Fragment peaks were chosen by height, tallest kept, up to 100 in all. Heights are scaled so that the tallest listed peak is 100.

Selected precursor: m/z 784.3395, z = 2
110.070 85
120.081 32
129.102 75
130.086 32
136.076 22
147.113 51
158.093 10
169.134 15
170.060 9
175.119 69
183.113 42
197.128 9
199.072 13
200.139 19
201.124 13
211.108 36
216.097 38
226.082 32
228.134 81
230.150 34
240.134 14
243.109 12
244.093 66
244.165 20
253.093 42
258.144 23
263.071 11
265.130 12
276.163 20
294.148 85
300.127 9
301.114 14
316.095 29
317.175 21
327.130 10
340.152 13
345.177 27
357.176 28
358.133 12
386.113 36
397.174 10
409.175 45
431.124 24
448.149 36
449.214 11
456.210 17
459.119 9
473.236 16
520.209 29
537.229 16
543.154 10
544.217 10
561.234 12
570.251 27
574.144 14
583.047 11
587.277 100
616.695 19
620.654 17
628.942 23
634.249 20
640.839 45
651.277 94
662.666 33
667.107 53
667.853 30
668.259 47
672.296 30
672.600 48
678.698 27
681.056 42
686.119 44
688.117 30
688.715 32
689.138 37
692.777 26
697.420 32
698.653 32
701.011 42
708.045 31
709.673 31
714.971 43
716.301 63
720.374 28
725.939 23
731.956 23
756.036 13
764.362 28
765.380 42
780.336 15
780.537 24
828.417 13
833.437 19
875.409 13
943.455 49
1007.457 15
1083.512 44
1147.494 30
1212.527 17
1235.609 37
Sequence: INEGM[Oxidation]DQINQDM[Oxidation]K (very high)
Modified residues: oxidation on M5 and oxidation on M12
Molecular formula: C61H102N18O26S2
Precursor mass error: -0.6 ppm
Matched intensity: 31%
Backbone bonds with an ion: 9 of 12
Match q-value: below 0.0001
Precursor neutral mass: 1566.664 Da
Peak labels:
y5-CH4SO	587.277
y5	651.277
y2	294.148
b2	228.134
y1-H2O	129.102
y1	147.113
y3	409.175
b2-NH3	211.108
int(NEGM[Oxidation])	448.149
y2-CH4SO	230.150
y1-NH3	130.086
y4-NH3	520.209
b3	357.176
y6	764.362
y3-CH4SO	345.177
y5-NH3	634.249
a2	200.139
y4-CH4SO	473.236
y4	537.229
int(NEG)	301.114
b3-NH3	340.152
y7-CH4SO	828.417
b5	561.234
int(NQD)	358.133
b4-NH3	397.174

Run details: The origin of the sample is Schistosoma mansoni. The sample: material: male head; time: adult, 45 days after mouse infection; sex: male. Proteins were cut into peptides with trypsin.